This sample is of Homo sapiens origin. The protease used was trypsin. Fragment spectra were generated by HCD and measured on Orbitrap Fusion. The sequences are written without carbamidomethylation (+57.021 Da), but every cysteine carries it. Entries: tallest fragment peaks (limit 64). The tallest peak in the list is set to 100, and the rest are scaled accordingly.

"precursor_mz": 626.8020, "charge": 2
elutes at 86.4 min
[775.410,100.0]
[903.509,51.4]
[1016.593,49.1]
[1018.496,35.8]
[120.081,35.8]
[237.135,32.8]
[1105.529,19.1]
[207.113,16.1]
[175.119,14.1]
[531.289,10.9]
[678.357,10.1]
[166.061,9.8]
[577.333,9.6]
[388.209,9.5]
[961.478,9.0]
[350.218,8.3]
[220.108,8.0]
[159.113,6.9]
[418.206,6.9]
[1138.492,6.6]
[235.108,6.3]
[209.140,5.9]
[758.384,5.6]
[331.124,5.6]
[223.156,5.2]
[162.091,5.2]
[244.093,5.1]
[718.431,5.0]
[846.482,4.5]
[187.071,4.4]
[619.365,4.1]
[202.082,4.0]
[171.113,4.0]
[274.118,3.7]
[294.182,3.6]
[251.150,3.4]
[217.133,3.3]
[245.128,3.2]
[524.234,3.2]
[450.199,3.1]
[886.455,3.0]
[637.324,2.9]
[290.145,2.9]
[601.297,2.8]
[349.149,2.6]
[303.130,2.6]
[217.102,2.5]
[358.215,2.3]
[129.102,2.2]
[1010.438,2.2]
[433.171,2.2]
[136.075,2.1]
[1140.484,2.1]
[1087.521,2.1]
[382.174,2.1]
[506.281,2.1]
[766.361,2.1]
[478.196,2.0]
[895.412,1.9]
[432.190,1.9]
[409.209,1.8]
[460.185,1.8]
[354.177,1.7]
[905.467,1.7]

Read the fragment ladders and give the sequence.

Since the precursor at m/z 626.8020 has charge 2+, its neutral mass is 1251.589 Da.

Reading from the C-terminal end, the y series starts at water plus a proton (19.018):
y1 175.119: +156.101 = R
y2 290.145: +115.026 = D
y3 418.206: +128.061 = Q
y4 531.289: +113.083 = L/I
y5 678.357: +147.068 = F
y6 775.410: +97.053 = P
y? 961.478: +186.068 = a gap, perhaps W, or A + D, or E + G
y? 1018.496: +57.018 = G
y? 1105.529: +87.033 = S
Last y -> MH+ (whole peptide): 147.07 = F

Beginning at a proton (1.007), read the b ions from the N-terminus:
b2 235.108: +234.101 = a gap, perhaps A + Y, or F + S, or H + P
b? 349.149: +114.041 = maybe N, or G + G
b? 478.196: +129.047 = E

Joining the ladders at b 349.149 and y 961.478: 57.02 = G

Match: FSGGEPFLQDR, calculated mass 1251.588 Da. The masses do not tell L from I, so that choice is not read from the ladders.

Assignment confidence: 99%
Fragment annotation: F immonium (120.08), y1 (175.12), internal GE (187.07), internal SGG (202.08), a2 (207.11), internal PF-CO (217.13), b2 (235.11), internal QD (244.09), internal PF (245.13), b3-H2O (274.12), y2 (290.15), internal SGGE (331.12), b4 (349.15), internal PFL (358.22), y6(2+) (388.21), y3 (418.21), a5 (450.20), b5-H2O (460.19), b5 (478.20), y4 (531.29), internal PFLQD (601.30), y5 (678.36), y6-NH3 (758.38), y6 (775.41), y8 (961.48), y9 (1018.50), y10-H2O (1087.52), y10 (1105.53)